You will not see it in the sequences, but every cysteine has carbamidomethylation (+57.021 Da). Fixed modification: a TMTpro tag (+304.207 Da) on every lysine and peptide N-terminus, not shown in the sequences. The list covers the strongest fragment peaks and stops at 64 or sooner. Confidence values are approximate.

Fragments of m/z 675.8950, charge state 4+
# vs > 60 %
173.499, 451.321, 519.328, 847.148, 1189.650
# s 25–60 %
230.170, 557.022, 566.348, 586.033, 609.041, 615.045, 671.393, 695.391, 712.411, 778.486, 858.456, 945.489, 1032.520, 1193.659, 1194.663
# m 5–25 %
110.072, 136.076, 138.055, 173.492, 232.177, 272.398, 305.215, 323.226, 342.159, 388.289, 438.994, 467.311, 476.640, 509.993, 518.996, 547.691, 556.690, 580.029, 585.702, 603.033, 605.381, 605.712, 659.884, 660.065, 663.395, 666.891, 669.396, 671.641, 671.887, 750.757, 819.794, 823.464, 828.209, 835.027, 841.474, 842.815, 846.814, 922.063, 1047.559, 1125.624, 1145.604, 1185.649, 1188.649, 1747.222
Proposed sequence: KKEEQLSSYEDK [very high]
Modified residues: only the fixed ones
Theoretical neutral mass: 2699.5488 Da
Precursor mass error: +0.8 ppm
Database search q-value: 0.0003
Source protein: DNA repair protein RAD50 (Rad50, P70388)
Order not shown by the fragments: K1-E4
Peak identities: 136.076 imm(Y) | 305.215 whole tag | 451.321 y_1 | 476.640 b_4^3+ | 519.328 b_5^3+ | 557.022 b_6^3+ | 566.348 y_2 | 586.033 b_7^3+ | 615.045 b_8^3+ | 669.396 b_9^3+ | 671.393 parent-18^4+ | 671.641 parent-17^4+ | 671.887 parent-17^4+ isotope | 695.391 y_3 | 712.411 b_10^3+ | 750.757 b_11^3+ | 778.486 b_5^2+ | 835.027 b_6^2+ | 858.456 y_4 | 922.063 b_8^2+ | 945.489 y_5 | 1032.520 y_6 | 1125.624 b_11^2+ | 1145.604 y_7

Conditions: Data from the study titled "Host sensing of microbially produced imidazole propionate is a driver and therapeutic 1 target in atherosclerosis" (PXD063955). Origin (species): Mus musculus. Enzyme: trypsin. Spectra were recorded on Orbitrap Fusion using HCD fragmentation.